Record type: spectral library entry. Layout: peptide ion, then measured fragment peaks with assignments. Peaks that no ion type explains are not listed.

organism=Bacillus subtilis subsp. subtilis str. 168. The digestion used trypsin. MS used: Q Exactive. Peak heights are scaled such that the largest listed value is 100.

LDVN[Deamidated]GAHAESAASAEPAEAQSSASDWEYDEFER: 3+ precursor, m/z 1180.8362
141.102:14% (internal-PA-CO)
169.097:30% (internal-PA)
175.120:19% (y1)
201.088:20% (internal-AE)
272.123:6% (internal-VN[Deamidated]G)
298.140:50% (internal-AEP)
304.165:7% (y2)
329.145:5% (internal-EAQ)
369.176:25% (internal-AEPA)
451.231:13% (y3)
497.234:24% (internal-PAEAQ)
580.274:17% (y4)
695.306:11% (y5)
858.359:14% (y6)
908.411:6% (b9)
987.408:23% (y7)
1137.513:9% (b12)
1173.481:23% (y8)
1288.519:19% (y9)
1295.593:10% (b14)
1375.541:41% (y10)
1424.627:100% (b15)
1446.574:20% (y11)
1533.616:13% (y12)
1620.628:33% (y13)
1748.688:5% (y14)
1819.743:7% (y15)
How sure: fairly confident

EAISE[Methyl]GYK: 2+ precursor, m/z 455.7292
129.102:34% (y1-H2O)
130.086:26% (y1-NH3)
136.076:100% (Imm-Y)
147.113:35% (y1)
173.092:27% (a2)
183.076:8% (b2-H2O)
201.087:9% (b2)
213.087:9% (internal-SE[Methyl]-H2O)
231.095:15% (internal-SE[Methyl])
288.119:16% (internal-SE[Methyl]G)
367.197:15% (y3)
510.257:20% (y4)
597.288:63% (y5)
710.371:14% (y6)
How sure: fairly confident

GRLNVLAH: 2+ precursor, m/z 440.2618
110.072:53% (Imm-H)
156.077:100% (y1)
209.104:5% (y2-H2O)
214.127:3% (b2)
227.113:16% (y2)
512.329:5% (a5)
540.323:8% (b5)
625.417:6% (a6)
653.409:15% (b6)
696.452:21% (a7)
724.445:25% (b7)
How sure: fairly confident

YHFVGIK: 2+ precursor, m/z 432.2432
110.072:44% (Imm-H)
120.081:37% (Imm-F)
129.102:61% (y1-H2O)
130.087:60% (y1-NH3)
136.076:72% (Imm-Y)
147.113:81% (y1)
219.150:5% (internal-FV-CO)
247.144:8% (internal-FV)
260.196:9% (y2)
273.135:29% (a2)
285.135:10% (internal-HF)
301.129:100% (b2)
304.165:21% (internal-FVG)
317.219:24% (y3)
416.287:16% (y4)
423.731:4% (precursor-NH3²⁺)
441.225:7% (internal-HFVG)
448.198:22% (b3)
563.356:77% (y5)
604.289:20% (b5)
700.415:97% (y6)
863.479:28% (precursor)
How sure: confident